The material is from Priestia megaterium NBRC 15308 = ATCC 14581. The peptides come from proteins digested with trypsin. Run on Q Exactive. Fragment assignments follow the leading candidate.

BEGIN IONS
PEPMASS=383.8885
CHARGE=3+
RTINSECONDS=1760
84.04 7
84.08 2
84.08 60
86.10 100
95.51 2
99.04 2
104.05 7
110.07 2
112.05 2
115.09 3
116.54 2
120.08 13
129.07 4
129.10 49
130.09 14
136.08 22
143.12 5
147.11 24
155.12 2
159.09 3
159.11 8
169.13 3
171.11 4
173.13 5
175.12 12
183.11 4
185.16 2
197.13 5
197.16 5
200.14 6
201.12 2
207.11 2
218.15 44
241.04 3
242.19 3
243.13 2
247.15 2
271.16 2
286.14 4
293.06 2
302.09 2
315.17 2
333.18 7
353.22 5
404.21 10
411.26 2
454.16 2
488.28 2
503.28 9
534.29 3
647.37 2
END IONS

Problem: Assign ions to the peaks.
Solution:
147.11  y1 +K
218.15  y2 +A
333.18  y3 +D
404.21  y4 +A
503.28  y5 +V
242.19  b2 +KL
534.29  b4 +EY
647.37  b5 +L
129.10  y1-H2O
130.09  y1-NH3
200.14  y2-H2O
201.12  y2-NH3
315.17  y3-H2O
353.22  b3-H2O
143.12  internal VA-CO
171.11  internal VA
243.13  internal LE
286.14  internal VAD
84.04  immonium E-H2O
84.08  immonium K-NH3
86.10  immonium L/I
136.08  immonium Y

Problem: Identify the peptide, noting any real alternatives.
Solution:
  KLEYLVADAK	confident, 99%